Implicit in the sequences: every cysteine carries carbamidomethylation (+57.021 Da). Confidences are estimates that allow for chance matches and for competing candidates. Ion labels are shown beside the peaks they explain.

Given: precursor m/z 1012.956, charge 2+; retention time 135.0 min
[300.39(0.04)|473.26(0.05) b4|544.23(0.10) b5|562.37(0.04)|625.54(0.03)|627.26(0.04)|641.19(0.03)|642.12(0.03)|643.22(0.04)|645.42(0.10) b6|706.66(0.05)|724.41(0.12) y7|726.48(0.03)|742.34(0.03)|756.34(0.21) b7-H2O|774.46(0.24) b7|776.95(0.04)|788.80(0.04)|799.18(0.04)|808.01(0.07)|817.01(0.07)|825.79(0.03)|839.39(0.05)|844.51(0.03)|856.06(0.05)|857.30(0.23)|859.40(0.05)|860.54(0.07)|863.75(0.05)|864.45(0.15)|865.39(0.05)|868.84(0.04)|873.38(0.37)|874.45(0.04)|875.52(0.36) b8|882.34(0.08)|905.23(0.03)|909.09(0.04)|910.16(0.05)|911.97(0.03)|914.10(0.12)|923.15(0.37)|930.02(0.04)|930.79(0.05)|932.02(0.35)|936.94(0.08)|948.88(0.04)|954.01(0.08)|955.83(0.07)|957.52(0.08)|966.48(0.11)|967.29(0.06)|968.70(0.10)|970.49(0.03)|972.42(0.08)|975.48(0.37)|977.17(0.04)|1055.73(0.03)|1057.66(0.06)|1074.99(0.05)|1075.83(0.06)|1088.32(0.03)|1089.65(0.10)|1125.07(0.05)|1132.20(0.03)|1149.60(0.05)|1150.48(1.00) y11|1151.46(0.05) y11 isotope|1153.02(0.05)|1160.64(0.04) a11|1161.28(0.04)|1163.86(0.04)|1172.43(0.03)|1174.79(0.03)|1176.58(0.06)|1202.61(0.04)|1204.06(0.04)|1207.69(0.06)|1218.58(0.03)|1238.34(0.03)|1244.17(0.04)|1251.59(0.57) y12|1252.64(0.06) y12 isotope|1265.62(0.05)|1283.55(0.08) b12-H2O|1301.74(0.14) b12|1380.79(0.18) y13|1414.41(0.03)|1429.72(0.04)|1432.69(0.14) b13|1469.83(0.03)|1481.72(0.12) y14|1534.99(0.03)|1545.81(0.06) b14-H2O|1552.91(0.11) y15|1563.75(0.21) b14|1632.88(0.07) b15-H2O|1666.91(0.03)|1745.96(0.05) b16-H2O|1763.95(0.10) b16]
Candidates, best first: {"DDLEATETPESIMMSLVSG": 0.99}
Modified residues: none
Formula: C83H137N19O35S2
Calculated mass: 2023.8966 Da
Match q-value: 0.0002
Protein match: Eukaryotic translation initiation factor 3 subunit A (tif32, O74760)
Residues: 118-136
Taxon: Schizosaccharomyces pombe

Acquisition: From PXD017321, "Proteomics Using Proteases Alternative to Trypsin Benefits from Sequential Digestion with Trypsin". The biological source of the sample is Schizosaccharomyces pombe OY26. Recorded for this sample: strain: oy26; material: whole cell lysate; extract: in-gel digest with AspN. Enzymatic digestion was performed using Asp-N. Acquisition: CID on LTQ Orbitrap Elite. Fragment masses are of low resolution, good to about 0.5 m/z.